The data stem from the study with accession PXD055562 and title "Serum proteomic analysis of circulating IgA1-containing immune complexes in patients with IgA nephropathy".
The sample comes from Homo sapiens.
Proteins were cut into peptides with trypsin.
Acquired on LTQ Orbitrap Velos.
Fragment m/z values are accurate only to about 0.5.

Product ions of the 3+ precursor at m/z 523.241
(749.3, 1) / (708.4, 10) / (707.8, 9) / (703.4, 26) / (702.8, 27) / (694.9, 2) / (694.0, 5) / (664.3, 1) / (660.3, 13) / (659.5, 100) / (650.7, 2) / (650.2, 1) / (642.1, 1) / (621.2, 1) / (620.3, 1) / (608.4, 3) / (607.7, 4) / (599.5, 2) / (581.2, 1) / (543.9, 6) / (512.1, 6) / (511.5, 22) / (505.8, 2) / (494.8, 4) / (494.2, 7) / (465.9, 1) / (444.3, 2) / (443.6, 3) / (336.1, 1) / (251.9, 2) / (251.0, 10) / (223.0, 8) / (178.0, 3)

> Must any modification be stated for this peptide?
No.

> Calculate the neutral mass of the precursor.
From (m/z − 1.00728) × 3 we get 1566.701 Da.

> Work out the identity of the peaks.
m/z 223.0: a2
m/z 251.0: b2
m/z 443.6: y8++
m/z 543.9: y10++
m/z 607.7: y11++
m/z 659.5: y12++
m/z 694.0: y13-H2O++

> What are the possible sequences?
1. YSCQVTHEGSTVEK	99%

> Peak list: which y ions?
y8, y10, y11 and y12.

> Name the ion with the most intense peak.
The peak at m/z 659.5 is y12++: the last 12 residues (CQVTHEGSTVEK), charge 2+.

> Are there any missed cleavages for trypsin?
Zero.

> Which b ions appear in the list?
b2.